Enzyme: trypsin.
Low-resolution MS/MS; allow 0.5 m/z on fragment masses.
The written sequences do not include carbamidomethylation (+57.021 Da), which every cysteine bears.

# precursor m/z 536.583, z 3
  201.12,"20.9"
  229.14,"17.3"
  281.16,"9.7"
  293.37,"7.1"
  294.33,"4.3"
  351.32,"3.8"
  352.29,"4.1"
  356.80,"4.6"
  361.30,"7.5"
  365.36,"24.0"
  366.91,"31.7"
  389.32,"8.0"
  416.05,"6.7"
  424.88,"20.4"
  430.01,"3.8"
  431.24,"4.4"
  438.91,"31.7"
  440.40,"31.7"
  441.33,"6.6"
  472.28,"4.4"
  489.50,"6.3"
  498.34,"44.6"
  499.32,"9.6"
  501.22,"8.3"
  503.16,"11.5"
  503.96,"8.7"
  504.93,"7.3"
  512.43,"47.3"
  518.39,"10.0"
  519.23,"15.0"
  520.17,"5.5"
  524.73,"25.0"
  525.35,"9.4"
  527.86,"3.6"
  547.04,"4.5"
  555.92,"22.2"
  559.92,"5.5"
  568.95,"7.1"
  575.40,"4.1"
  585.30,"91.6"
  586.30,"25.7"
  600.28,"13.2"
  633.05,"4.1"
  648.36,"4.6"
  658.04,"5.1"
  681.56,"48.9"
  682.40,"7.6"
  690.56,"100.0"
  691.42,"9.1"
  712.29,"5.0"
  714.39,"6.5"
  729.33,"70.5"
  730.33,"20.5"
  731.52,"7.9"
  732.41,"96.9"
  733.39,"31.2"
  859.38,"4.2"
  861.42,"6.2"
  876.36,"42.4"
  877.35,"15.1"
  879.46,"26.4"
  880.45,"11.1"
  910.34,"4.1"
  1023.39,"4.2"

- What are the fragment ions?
    498.34 y4+
  585.30 y5+ +S
  293.37 y5++
  732.41 y6+ +F
  366.91 y6++
  879.46 y7+ +F
  440.40 y7++
  568.95 y9++ +QE
  633.05 y10++ +Q
  690.56 y11++ +D
  229.14 b2+ +DI
  472.28 b4+ +DQ
  600.28 b5+ +Q
  729.33 b6+ +E
  365.36 b6++
  876.36 b7+ +F
  438.91 b7++
  1023.39 b8+ +F
  512.43 b8++
  555.92 b9++ +S
  658.04 b11++ +GF
  714.39 y6-H2O+
  861.42 y7-H2O+
  431.24 y7-H2O++
  712.29 b6-NH3+
  859.38 b7-NH3+
  503.16 b8-H2O++
  575.40 b10-H2O++
  201.12 a2+
  499.32 y4+ iso1
  586.30 y5+ iso1
  730.33 b6+ iso1
  733.39 y6+ iso1
  877.35 b7+ iso1
  880.45 y7+ iso1

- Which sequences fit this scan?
  1. DIDQQEFFSGFFK, 99%

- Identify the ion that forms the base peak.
  m/z 690.56 is labelled y11++, which refers to the last 11 residues (DQQEFFSGFFK), charge 2+.